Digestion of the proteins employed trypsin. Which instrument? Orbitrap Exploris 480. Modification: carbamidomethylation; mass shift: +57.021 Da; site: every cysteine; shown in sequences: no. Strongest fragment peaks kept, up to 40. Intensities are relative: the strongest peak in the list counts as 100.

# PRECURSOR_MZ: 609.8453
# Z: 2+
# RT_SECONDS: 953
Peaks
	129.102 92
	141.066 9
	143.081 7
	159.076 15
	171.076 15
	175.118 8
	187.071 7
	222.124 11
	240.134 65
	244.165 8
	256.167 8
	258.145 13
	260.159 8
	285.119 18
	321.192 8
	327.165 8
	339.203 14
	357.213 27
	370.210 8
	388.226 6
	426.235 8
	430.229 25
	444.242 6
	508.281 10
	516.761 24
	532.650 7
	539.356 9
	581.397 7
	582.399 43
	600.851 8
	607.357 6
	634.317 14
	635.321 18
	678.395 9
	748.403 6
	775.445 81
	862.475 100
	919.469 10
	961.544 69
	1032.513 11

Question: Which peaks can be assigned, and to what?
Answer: 175.118 -> y1; 508.281 -> y4; 607.357 -> y5; 678.395 -> y6; 775.445 -> y7; 388.226 -> y7^2+; 862.475 -> y8; 961.544 -> y9; 258.145 -> b2; 357.213 -> b3; 444.242 -> b4; 240.134 -> b2-H2O; 339.203 -> b3-H2O; 426.235 -> b4-H2O

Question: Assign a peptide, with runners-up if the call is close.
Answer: EKVSPAVFVSR, 0.99

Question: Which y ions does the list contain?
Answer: y1, y4, y5, y6, y7, y8 and y9.

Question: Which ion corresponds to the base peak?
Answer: Assignment for m/z 862.475: y8, i.e. the last 8 residues (SPAVFVSR), charge 1+.

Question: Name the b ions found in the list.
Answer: b2, b3 and b4.

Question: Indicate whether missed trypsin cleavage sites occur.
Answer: Missed sites: 1, after K2.